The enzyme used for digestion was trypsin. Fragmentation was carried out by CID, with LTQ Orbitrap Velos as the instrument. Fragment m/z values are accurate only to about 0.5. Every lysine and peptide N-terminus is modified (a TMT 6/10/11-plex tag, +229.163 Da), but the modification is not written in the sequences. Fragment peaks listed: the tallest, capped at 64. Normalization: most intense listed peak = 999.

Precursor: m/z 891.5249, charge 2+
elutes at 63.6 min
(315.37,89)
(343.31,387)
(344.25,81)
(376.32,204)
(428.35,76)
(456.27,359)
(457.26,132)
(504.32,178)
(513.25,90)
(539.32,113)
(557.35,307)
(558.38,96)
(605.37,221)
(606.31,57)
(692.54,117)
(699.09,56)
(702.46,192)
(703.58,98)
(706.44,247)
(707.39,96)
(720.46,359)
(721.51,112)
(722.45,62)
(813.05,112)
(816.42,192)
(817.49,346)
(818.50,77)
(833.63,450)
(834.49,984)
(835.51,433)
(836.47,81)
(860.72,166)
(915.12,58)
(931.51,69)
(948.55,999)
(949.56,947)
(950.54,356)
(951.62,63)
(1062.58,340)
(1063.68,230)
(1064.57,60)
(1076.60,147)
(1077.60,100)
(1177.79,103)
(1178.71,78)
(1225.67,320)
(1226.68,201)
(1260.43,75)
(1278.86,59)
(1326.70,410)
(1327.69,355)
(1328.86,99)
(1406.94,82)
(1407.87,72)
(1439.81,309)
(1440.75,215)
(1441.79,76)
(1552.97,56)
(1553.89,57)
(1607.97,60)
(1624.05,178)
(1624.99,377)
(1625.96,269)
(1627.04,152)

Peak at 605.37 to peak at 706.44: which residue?
They sit 101.07 apart, and that matches threonine (T) (residue mass 101.05).

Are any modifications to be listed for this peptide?
Modifications to report: none.

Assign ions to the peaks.
376.32: y1 +K
504.32: y2 +Q
605.37: y3 +T
706.44: y4 +T
834.49: y5 +Q
949.56: y6 +D
1062.58: y7 +L
1225.67: y8 +Y
1326.70: y9 +T
1439.81: y10 +I
343.31: b1 +L
456.27: b2 +I
557.35: b3 +T
720.46: b4 +Y
833.63: b5 +L
948.55: b6 +D
1076.60: b7 +Q
1177.79: b8 +T
1278.86: b9 +T
817.49: y5-NH3
931.51: y6-H2O
539.32: b3-H2O
702.46: b4-H2O
315.37: a1
428.35: a2
692.54: a4
457.26: b2 13C
558.38: b3 13C
606.31: y3 13C
703.58: b4-H2O 13C
707.39: y4 13C
721.51: b4 13C
818.50: y5-NH3 13C
835.51: y5 13C
950.54: y6 13C
1063.68: y7 13C
1077.60: b7 13C
1178.71: b8 13C
1226.68: y8 13C
1327.69: y9 13C
1440.75: y10 13C

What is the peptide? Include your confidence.
* LITYLDQTTQK | 0.99